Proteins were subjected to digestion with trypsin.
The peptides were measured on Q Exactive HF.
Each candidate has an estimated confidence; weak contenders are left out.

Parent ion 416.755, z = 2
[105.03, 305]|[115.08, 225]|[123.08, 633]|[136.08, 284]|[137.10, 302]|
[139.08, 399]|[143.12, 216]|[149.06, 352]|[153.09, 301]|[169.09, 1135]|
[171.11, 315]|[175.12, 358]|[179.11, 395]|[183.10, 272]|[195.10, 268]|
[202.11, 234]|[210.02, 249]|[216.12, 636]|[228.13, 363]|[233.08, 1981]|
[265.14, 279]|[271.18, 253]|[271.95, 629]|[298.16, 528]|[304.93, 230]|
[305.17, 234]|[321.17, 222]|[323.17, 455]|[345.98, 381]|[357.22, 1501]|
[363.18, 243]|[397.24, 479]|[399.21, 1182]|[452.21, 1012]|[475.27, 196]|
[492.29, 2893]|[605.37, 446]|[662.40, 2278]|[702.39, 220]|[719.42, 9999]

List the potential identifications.
LGGIGFLR - confident

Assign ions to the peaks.
143.12 -> a2; 171.11 -> b2; 175.12 -> y1; 228.13 -> b3; 271.18 -> y2-NH3; 475.27 -> y4-NH3; 492.29 -> y4; 605.37 -> y5; 662.40 -> y6; 702.39 -> y7-NH3; 719.42 -> y7

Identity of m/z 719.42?
The peak at m/z 719.42 belongs to y7, i.e. the last 7 residues (GGIGFLR), charge 1+.

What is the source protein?
NADH-ubiquinone oxidoreductase chain 4 (ND4, P20113), residues 231 to 238; number of other genes with the same peptide: 1.

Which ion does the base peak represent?
The peak at m/z 719.42 comes from y7, that is, the last 7 residues (GGIGFLR), charge 1+.